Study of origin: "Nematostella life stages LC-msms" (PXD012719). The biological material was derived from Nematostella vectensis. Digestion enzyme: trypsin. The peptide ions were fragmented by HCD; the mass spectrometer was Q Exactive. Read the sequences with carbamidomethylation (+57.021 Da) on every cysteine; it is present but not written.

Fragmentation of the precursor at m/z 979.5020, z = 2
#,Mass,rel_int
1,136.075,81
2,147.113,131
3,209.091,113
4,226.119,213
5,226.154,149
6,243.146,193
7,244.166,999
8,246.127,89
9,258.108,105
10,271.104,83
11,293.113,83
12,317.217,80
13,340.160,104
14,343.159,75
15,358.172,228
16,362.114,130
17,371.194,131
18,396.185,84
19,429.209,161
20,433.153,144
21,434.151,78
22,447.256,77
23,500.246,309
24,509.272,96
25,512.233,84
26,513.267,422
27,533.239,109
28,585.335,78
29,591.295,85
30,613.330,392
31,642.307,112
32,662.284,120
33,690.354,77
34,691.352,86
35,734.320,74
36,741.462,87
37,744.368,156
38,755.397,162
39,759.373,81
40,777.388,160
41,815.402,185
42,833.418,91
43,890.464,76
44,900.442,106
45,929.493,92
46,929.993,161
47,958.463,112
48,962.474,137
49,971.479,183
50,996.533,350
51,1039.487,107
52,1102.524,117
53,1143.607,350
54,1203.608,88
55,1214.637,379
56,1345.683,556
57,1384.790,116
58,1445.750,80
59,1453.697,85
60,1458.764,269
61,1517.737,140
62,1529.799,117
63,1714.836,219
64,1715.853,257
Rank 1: NKDAAIMAFGAILEGPDPK 99%
Mods: none | Elemental formula: C87H140N22O27S | Calculated monoisotopic mass: 1956.9979 Da | Precursor error: -4.3 ppm | Cleavages seen: 13 of 18 | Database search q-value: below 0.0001 | Source protein: Importin N-terminal domain-containing protein (NEMVEDRAFT_v1g182805, A7RWP4) | Organism: Nematostella vectensis | Observed mass: 1956.989 Da
Peak labels:
ion	m/z
y(1)	147.113
b(2)-NH3	226.119
y(2)-H2O	226.154
b(2)	243.146
y(2)	244.166
int. DAA	258.108
b(3)-H2O	340.160
b(3)	358.172
int. DAAI	371.194
b(4)	429.209
b(5)	500.246
y(5)	513.267
a(6)	585.335
b(6)	613.330
y(6)	642.307
b(7)	744.368
y(7)	755.397
b(8)	815.402
b(9)	962.474
y(10)	996.533
y(11)	1143.607
b(12)	1203.608
y(12)	1214.637
y(13)	1345.683
b(14)	1445.750
y(14)	1458.764
y(15)	1529.799
b(17)	1714.836
y(17)	1715.853